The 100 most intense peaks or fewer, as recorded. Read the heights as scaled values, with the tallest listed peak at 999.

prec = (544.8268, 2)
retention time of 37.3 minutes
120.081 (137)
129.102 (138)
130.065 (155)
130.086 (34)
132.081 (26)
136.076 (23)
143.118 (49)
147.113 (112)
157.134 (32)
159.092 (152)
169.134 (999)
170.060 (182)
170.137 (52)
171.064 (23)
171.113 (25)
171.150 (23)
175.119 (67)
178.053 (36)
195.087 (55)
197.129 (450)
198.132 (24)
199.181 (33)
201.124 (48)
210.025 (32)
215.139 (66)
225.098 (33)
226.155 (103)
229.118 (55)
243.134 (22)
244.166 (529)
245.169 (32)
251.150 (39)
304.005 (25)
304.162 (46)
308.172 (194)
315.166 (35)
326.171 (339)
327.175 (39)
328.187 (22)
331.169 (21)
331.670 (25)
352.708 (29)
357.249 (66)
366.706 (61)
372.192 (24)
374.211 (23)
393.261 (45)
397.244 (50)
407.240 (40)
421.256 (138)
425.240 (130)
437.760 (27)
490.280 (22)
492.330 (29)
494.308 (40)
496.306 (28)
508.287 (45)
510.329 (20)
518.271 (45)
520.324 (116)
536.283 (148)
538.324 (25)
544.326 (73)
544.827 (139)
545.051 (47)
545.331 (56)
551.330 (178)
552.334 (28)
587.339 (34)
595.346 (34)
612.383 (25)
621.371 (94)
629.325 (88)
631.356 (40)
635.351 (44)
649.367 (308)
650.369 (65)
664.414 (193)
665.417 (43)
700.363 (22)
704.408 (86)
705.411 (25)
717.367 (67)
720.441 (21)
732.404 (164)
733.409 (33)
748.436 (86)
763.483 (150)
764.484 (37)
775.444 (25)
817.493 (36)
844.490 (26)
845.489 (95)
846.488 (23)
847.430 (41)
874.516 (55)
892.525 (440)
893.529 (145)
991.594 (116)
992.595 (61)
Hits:
- PVEVLGHLPK - 99%
Mods: none; Molecular formula: C51H85N13O13; Cleavages seen: 9 of 9; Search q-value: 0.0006; Source protein: KH domain-containing protein 3 (KHDC3L, Q587J8); Position in protein: 20-29; Organism: Homo sapiens; Precursor neutral mass: 1087.639 Da; Termini: one end was not made by the enzyme
Labelled peaks: 147.113 (y1), 244.166 (y2), 357.249 (y3), 494.308 (y4), 551.330 (y5), 664.414 (y6), 763.483 (y7), 892.525 (y8), 991.594 (y9), 197.129 (b2), 326.171 (b3), 425.240 (b4), 538.324 (b5), 595.346 (b6), 732.404 (b7), 366.706 (b7²⁺), 845.489 (b8), 129.102 (y1-H2O), 130.086 (y1-NH3), 226.155 (y2-H2O), 874.516 (y8-H2O), 437.760 (y8-H2O²⁺), 169.134 (a2), 397.244 (a4), 510.329 (a5), 704.408 (a7), 817.493 (a8), 544.827 (p²⁺), 143.118 (internal-LG-CO), 171.113 (internal-LG), 195.087 (internal-GH), 201.124 (internal-VE-CO), 229.118 (internal-VE), 251.150 (internal-HL), 308.172 (internal-LGH), 328.187 (internal-VEV), 407.240 (internal-VLGH), 421.256 (internal-LGHL), 170.137 (a2 13C), 198.132 (b2 13C), 245.169 (y2 13C), 327.175 (b3 13C), 545.331 (p²⁺ 13C), 552.334 (y5 13C), 665.417 (y6 13C), 705.411 (a7 13C), 733.409 (b7 13C), 764.484 (y7 13C), 846.488 (b8 13C), 893.529 (y8 13C), 992.595 (y9 13C)

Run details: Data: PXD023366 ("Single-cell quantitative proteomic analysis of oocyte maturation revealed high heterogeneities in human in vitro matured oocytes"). The sample was obtained from Homo sapiens. The sample: material: oocyte (single cell); time: metaphase II; treatment: in vitro maturation. Digested with trypsin. Spectra were acquired by HCD fragmentation; the instrument was Q Exactive HF.